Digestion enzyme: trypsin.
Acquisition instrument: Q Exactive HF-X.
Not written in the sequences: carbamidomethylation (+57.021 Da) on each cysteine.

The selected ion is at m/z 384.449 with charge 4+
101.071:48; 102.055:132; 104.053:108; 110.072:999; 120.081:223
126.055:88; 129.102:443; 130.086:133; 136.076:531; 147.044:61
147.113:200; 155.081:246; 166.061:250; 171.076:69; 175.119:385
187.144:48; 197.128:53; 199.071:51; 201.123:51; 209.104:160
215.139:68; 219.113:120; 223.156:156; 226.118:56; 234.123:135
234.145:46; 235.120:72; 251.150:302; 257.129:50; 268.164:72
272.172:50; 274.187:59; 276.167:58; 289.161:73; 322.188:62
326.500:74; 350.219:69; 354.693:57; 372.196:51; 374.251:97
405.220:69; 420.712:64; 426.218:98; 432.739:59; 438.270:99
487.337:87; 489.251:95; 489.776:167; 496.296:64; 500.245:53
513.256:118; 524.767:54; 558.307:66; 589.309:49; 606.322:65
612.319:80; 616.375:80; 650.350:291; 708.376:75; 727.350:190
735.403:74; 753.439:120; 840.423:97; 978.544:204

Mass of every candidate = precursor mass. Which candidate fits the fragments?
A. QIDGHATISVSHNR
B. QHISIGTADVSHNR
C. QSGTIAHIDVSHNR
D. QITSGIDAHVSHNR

C
The counts of b and y ions that match are 6 for A, 7 for B, 12 for C and 7 for D.

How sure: near certain, 99%
Labelled peaks:
101.071	a1
110.072	H immonium
175.119	y1
199.071	b2-NH3
257.129	y4++
289.161	y2
322.188	internal-IAH
326.500	y8+++
420.712	y7++
426.218	y3
489.251	y8++
513.256	y4
524.767	y9++
612.319	y5
727.350	y6
840.423	y7
Another precursor seems to contribute: VIHPGLPSHPQHELAKR, charge 5, m/z 384.02; its peaks: b3 350.219, y3 374.251, y4 487.337, y5 616.375, y6 753.439, y8 978.544